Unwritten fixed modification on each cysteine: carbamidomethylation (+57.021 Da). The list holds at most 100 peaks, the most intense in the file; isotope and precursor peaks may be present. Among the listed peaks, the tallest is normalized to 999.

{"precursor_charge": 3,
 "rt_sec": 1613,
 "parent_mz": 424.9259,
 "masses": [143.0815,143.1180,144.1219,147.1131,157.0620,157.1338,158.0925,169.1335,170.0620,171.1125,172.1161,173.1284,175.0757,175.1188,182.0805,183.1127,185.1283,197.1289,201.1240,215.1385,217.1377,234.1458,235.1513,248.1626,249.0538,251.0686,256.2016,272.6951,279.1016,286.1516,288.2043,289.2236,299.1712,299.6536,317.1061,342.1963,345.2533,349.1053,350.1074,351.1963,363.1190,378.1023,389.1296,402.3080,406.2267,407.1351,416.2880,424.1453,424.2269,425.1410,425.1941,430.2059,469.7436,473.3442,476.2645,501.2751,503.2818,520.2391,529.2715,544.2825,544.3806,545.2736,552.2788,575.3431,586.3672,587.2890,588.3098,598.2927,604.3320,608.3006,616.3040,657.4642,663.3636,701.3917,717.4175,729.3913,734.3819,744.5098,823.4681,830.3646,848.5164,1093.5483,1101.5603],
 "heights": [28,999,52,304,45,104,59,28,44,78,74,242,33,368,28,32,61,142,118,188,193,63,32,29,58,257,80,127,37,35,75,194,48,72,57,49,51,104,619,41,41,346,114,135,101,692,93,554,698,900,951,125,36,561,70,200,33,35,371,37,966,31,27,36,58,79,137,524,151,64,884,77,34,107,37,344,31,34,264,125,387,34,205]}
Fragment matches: 147.1131 is y1; 289.2236 is y2; 402.3080 is y3; 473.3442 is y4; 544.3806 is y5; 272.6951 is y5 2+; 657.4642 is y6; 286.1516 is b2; 430.2059 is b4; 529.2715 is b5; 616.3040 is b6; 729.3913 is b7; 598.2927 is b6-H2O; 299.6536 is b6-H2O 2+; 501.2751 is a5; 588.3098 is a6; 701.3917 is a7
What it could be: {"ERSGVSLAALK(me)K": "80%", "ERSGVSLAALKK(me)": "10%"}
The doubt is over which residue is modified.

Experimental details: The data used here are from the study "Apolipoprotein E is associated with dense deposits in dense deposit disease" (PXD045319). This sample is of Homo sapiens origin. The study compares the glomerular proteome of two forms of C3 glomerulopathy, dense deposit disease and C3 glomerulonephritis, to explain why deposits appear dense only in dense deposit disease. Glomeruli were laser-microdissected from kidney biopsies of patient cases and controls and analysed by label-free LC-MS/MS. Conditions of this sample: material: laser-microdissected glomeruli (FFPE kidney biopsy); clinical group: C3 glomerulonephritis. Enzymatic digestion was performed using trypsin.